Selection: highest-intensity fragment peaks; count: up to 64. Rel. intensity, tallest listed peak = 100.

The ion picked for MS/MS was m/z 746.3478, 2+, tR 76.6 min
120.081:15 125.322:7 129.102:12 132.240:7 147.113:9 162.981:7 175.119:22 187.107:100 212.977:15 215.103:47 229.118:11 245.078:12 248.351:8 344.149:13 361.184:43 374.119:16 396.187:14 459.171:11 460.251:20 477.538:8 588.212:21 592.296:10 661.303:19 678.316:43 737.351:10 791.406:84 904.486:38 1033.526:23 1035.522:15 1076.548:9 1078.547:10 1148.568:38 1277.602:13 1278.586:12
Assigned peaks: 175.119: y1+, 361.184: y3+, 460.251: y4+, 678.316: y5+, 791.406: y6+, 904.486: y7+, 1033.526: y8+, 1148.568: y9+, 1277.602: y10+, 215.103: b2+, 344.149: b3+, 459.171: b4+, 588.212: b5+, 661.303: y5-NH3+, 187.107: a2+, 737.351: parent-H2O++, 229.118: int VE, 245.078: int ED, 374.119: int EDE
Rank 1: DVEDEILW(diox)VGER
Reliability: probable, 90%
Lower-ranked matches: -
Modifications: dioxidation on W8; Elemental formula: C64H98N16O25; Theoretical neutral mass: 1490.6889 Da; Precursor mass error: -5.3 ppm; Bond coverage: 9 of 11; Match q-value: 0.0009; Protein: Spectrin beta chain (SPTBN1, A0A3Q1MXU7); Species: Bos taurus

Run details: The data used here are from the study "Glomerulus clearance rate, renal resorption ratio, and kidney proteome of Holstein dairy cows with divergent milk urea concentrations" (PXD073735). Sample from Bos taurus. Experimental condition: strain: German Holstein; material: kidney cortex and medulla; medium: total mixed ration, 15% crude protein. The proteins had been digested by trypsin. The instrument in this experiment was Q Exactive HF.